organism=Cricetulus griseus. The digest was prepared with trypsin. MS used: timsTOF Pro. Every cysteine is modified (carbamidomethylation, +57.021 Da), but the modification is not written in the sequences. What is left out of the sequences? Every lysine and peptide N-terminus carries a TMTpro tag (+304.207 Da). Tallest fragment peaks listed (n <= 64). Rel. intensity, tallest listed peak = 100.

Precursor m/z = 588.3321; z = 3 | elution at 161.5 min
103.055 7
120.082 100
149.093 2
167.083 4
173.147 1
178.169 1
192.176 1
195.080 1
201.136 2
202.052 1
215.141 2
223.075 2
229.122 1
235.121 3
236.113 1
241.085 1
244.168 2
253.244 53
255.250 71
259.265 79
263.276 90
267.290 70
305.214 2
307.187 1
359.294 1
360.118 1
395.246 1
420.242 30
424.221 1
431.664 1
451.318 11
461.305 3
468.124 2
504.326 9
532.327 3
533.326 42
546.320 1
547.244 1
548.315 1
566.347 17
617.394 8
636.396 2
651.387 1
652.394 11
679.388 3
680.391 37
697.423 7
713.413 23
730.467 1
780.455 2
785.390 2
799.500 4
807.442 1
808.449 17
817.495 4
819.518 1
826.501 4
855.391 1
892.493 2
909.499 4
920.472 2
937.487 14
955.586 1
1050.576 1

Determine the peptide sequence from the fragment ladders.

Since the precursor at m/z 588.3321 has charge 3+, its neutral mass is 1761.974 Da.

The y series is read from the C-terminus and starts from water plus a proton (19.018):
y1 451.318: +432.300 = K(+304.21)
y2 566.347: +115.029 = D
y3 713.413: +147.066 = F
y4 826.501: +113.088 = L/I
MH+ exceeds the last y ion by 936.48, corresponding to unidentified residues

The b ions, taken from the N-terminus, build up from a proton (1.007):
b1 420.242: +419.235 = D with the terminal +304.21
b2 533.326: +113.084 = L/I
b3 680.391: +147.065 = F
b4 808.449: +128.058 = Q
b5 937.487: +129.038 = E
b6 1050.576: +113.089 = L/I
Difference between MH+ less water and the last b ion: 694.40 = unidentified residues

The spectrum is assigned to DIFQEIFDK, calculated mass 1761.980 Da. The masses do not tell L from I, so that choice is not read from the ladders.

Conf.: 99%
Ion assignments:
mz,ion
120.08,immonium F
305.21,whole tag
420.24,b1
451.32,y1
533.33,b2
566.35,y2
652.39,a3
680.39,b3
713.41,y3
780.46,a4
808.45,b4
826.50,y4
909.50,a5
920.47,b5-NH3
937.49,b5
1050.58,b6